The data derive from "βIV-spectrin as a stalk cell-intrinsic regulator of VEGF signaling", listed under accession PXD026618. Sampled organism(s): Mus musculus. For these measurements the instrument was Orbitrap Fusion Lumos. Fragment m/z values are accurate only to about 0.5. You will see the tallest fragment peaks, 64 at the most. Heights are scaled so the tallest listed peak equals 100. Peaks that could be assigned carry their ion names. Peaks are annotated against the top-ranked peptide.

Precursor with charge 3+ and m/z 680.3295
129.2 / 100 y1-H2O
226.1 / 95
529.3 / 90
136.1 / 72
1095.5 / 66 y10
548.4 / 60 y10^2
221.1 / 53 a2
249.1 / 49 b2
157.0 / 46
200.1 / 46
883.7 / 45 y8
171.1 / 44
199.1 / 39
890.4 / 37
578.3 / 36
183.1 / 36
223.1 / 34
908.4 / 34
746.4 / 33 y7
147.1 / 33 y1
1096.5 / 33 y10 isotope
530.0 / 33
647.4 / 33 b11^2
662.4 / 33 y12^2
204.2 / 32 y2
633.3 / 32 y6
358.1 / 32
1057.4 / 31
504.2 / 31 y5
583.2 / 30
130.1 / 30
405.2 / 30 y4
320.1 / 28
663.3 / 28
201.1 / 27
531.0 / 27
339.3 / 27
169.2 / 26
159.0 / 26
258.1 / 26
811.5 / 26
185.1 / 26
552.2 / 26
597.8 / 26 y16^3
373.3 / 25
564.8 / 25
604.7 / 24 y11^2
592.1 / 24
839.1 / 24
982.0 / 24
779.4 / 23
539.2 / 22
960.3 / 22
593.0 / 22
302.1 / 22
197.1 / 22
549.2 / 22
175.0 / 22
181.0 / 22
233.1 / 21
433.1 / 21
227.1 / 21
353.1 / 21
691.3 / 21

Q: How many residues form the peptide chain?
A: Its length is 18 residues.

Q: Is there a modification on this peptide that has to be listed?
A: Yes, list oxidation on M1.

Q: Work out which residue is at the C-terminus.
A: Lysine [K].

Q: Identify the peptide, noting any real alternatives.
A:
1. M[+15.9949]TPQIEDLPDHIEVNSGK, 0.99

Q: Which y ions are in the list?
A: y1, y2, y4, y5, y6, y7, y8, y10, y11, y12 and y16.

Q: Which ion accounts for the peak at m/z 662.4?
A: m/z 662.4 is identified as y12^2, representing the last 12 residues (DLPDHIEVNSGK), charge 2+.

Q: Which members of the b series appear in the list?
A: b2 and b11.